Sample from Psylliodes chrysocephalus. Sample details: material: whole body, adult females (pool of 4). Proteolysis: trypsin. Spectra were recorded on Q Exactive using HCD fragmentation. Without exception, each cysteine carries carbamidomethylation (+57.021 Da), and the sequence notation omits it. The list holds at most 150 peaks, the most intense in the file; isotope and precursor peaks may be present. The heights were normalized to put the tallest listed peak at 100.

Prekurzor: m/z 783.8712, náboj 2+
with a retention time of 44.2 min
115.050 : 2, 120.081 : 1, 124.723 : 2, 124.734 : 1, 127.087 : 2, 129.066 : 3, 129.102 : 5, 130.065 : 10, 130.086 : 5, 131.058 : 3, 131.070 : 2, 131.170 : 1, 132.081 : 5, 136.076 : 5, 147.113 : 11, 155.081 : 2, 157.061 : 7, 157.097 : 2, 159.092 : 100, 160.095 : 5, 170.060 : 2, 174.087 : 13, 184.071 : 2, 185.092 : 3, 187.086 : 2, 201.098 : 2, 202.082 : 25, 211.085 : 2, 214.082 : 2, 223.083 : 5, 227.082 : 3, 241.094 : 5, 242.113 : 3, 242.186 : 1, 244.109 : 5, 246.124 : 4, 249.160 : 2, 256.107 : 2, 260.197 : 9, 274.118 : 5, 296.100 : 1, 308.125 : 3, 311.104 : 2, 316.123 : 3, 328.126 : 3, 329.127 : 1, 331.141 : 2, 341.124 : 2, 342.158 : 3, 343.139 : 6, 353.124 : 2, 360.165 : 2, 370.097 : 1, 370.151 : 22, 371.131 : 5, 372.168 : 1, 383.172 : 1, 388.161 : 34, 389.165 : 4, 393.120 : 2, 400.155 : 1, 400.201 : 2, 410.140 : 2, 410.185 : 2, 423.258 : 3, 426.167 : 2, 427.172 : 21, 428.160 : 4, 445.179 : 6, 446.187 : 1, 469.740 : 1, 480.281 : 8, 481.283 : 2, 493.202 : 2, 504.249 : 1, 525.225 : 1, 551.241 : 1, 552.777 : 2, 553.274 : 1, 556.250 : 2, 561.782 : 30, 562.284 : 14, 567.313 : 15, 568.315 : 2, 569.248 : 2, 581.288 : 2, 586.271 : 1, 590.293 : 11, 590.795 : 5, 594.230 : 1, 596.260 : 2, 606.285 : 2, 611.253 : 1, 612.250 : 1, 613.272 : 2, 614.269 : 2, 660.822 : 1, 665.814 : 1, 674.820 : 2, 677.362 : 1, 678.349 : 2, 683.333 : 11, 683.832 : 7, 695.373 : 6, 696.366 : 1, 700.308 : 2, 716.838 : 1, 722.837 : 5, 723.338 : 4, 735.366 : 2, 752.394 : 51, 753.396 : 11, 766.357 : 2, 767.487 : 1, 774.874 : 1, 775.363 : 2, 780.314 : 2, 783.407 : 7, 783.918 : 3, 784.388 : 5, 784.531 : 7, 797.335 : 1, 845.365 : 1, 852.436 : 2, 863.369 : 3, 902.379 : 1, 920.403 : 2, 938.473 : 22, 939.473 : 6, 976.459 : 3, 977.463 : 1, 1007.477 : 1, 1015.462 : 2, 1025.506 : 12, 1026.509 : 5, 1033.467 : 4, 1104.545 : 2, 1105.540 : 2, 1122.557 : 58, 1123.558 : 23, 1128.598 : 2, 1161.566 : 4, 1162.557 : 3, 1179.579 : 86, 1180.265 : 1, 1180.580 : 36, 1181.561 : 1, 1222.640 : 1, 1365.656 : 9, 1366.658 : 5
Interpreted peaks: 147.113 y1; 260.197 y2; 423.258 y3; 480.281 y4; 567.313 y5; 695.373 y6; 752.394 y7; 938.473 y8; 469.740 y8++; 1025.506 y9; 1122.557 y10; 561.782 y10++; 1179.579 y11; 590.293 y11++; 1365.656 y12; 683.333 y12++; 202.082 b2; 388.161 b3; 445.179 b4; 129.102 y1-H2O; 130.086 y1-NH3; 242.186 y2-H2O; 677.362 y6-H2O; 678.349 y6-NH3; 735.366 y7-NH3; 504.249 y9-H2O++; 1104.545 y10-H2O; 1105.540 y10-NH3; 552.777 y10-H2O++; 1161.566 y11-H2O; 581.288 y11-H2O++; 674.820 y12-NH3++; 184.071 b2-H2O; 370.151 b3-H2O; 371.131 b3-NH3; 427.172 b4-H2O; 428.160 b4-NH3; 611.253 b6-H2O; 797.335 b7-H2O; 174.087 a2; 360.165 a3; 775.363 prec-NH3++; 127.087 internal GP-CO; 155.081 internal GP; 157.097 internal PS-CO; 185.092 internal PS; 242.113 internal GPS; 244.109 internal WG; 246.124 internal SW-CO; 256.107 internal SW-H2O; 274.118 internal SW; 308.125 internal SGY; 331.141 internal SWG; 372.168 internal WGQ; 556.250 internal PSWGQ; 136.076 Y immonium; 159.092 W immonium; 160.095 W immonium isotope; 389.165 b3 isotope; 446.187 b4 isotope; 481.283 y4 isotope; 553.274 y10-H2O++ isotope; 562.284 y10++ isotope; 568.315 y5 isotope; 590.795 y11++ isotope; 683.832 y12++ isotope; 753.396 y7 isotope; 939.473 y8 isotope; 1026.509 y9 isotope; 1123.558 y10 isotope; 1180.580 y11 isotope; 1366.658 y12 isotope
Suggested sequence: NSWGPSWGQSGYIK (confidence 99%)
Mods: none
Chemical formula: C72H99N19O21
Monoisotopic mass: 1565.7263 Da
Share of listed intensity explained: 81%
Backbone bonds with an ion: 12 of 13
Organism: Psylliodes chrysocephalus